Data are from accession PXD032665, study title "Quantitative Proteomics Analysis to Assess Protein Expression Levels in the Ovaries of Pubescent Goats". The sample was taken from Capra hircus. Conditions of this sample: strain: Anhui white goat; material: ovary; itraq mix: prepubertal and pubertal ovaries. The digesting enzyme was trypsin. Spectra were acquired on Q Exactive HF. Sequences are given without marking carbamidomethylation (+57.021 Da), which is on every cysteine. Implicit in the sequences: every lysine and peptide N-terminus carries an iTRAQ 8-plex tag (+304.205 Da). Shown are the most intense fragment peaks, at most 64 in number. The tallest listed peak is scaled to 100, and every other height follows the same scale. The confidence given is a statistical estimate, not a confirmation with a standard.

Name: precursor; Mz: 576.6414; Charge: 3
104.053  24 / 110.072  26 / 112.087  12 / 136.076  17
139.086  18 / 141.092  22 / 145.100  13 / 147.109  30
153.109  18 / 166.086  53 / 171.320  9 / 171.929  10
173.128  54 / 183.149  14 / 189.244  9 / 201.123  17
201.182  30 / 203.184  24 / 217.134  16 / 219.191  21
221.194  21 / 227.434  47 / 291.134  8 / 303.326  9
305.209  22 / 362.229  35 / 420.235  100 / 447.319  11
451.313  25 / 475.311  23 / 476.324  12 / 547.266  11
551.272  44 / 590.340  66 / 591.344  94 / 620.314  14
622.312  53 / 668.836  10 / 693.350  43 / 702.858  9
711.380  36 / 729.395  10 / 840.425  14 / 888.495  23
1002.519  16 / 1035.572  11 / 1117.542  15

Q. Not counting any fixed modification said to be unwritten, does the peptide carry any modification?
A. The answer is no.

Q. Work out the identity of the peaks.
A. 166.086 [y1], 888.495 [y7], 1035.572 [y8], 420.235 [b1], 551.272 [b2], 622.312 [b3], 693.350 [b4], 840.425 [b5], 620.314 [b8++], 668.836 [b9++], 547.266 [internal FNER], 104.053 [imm. M], 112.087 [imm. R-NH3]

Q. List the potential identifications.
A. DMAAFNERPIIF - 99%

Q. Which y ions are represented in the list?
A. y1, y7 and y8.

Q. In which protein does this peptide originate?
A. Malic enzyme (A0A8C2XVX7), residues 458 to 469 (other genes whose proteins hold it: 8).

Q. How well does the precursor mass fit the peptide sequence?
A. The theoretical m/z is 576.6413, which gives an error of +0.3 ppm.

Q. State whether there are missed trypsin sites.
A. It has none.